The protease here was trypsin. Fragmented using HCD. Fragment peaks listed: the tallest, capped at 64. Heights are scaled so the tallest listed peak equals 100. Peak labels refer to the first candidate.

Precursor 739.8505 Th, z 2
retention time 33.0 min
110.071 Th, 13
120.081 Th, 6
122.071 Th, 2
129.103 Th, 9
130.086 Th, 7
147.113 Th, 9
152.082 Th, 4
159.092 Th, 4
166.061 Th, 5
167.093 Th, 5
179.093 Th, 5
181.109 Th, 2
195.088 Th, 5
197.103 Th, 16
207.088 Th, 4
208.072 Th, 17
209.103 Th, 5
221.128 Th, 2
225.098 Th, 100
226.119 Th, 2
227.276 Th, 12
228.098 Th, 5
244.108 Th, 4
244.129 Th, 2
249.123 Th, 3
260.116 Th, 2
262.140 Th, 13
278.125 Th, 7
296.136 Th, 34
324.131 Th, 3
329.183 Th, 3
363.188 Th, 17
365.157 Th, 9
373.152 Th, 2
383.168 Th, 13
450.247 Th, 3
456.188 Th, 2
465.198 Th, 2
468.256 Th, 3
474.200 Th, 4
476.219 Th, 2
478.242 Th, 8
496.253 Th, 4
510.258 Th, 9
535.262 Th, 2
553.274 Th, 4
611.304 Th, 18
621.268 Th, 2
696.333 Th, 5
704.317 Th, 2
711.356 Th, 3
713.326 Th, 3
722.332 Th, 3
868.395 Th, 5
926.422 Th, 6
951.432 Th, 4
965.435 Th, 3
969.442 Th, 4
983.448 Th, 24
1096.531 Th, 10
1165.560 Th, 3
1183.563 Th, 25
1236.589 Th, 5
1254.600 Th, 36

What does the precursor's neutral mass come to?
Subtract 1.00728 from the m/z and multiply the result by 2: 1477.686 Da.

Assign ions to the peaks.
y1+ 147.113
y2+ 262.140
y3+ 363.188
y4+ 510.258
y5+ 611.304
y7+ 926.422
y8+ 983.448
y9+ 1096.531
y10+ 1183.563
y11+ 1254.600
y12++ 696.333
b2+ 225.098
b3+ 296.136
b4+ 383.168
b5+ 496.253
b6+ 553.274
b8+ 868.395
b9+ 969.442
y1-H2O+ 129.103
y1-NH3+ 130.086
y2-H2O+ 244.129
y6-H2O+ 722.332
y8-H2O+ 965.435
y10-H2O+ 1165.560
y11-H2O+ 1236.589
b2-H2O+ 207.088
b3-H2O+ 278.125
b4-H2O+ 365.157
b5-H2O+ 478.242
b6-H2O+ 535.262
b9-H2O+ 951.432
b9-H2O++ 476.219
a2+ 197.103
a5+ 468.256
int HA-CO 181.109
int HA 209.103
int TF-CO 221.128
int GW 244.108
int TF 249.123
int ASLG 329.183
int GWE 373.152
int TFTD 465.198
int GWET 474.200
imm H 110.071
imm F 120.081
imm W 159.092

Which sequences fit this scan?
SHASLGWETFTDK
Estimated confidence: 99%

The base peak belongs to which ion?
At m/z 225.098: b2+, corresponding to the first 2 residues (SH), charge 1+.

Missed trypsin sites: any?
None were missed.

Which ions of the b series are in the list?
b2, b3, b4, b5, b6, b8 and b9.